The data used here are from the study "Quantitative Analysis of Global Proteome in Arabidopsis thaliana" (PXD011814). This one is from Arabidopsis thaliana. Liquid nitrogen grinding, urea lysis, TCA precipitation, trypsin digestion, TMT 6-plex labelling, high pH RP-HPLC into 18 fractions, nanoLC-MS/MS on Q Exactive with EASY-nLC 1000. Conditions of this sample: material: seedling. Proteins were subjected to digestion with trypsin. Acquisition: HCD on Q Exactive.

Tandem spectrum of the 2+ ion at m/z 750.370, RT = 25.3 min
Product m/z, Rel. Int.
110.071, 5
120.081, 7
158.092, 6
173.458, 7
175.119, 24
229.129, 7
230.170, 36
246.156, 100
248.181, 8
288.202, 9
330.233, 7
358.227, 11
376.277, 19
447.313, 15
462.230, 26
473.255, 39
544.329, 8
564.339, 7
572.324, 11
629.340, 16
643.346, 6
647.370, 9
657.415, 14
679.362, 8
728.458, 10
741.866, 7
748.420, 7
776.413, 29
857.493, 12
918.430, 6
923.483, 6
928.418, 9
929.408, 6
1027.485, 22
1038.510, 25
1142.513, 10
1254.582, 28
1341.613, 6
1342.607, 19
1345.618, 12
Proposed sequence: [TMT6plex]-QDVGFFDTDAR
Est. probability: 99%
PTMs: a TMT 6/10/11-plex tag on the N-terminus
Molecular formula: C63[13C]4H99N16[15N]O22
Theoretical neutral mass: 1498.7255 Da
Bond coverage: 9 of 10
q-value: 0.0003
Measured neutral mass: 1498.725 Da
Stretches of unproven order: T8-D9
Interpreted peaks:
| m/z | ion |
|---|---|
| 120.081 | imm F |
| 158.092 | y1-17 |
| 175.119 | y1 |
| 229.129 | y2-17 |
| 230.170 | whole tag |
| 246.156 | y2 |
| 330.233 | a1 |
| 358.227 | b1 |
| 462.230 | y4 |
| 473.255 | b2 |
| 544.329 | a3 |
| 572.324 | b3 |
| 629.340 | b4 |
| 748.420 | a5 |
| 776.413 | b5 |
| 923.483 | b6 |
| 928.418 | y8 |
| 1027.485 | y9 |
| 1038.510 | b7 |
| 1142.513 | y10 |
| 1254.582 | b9 |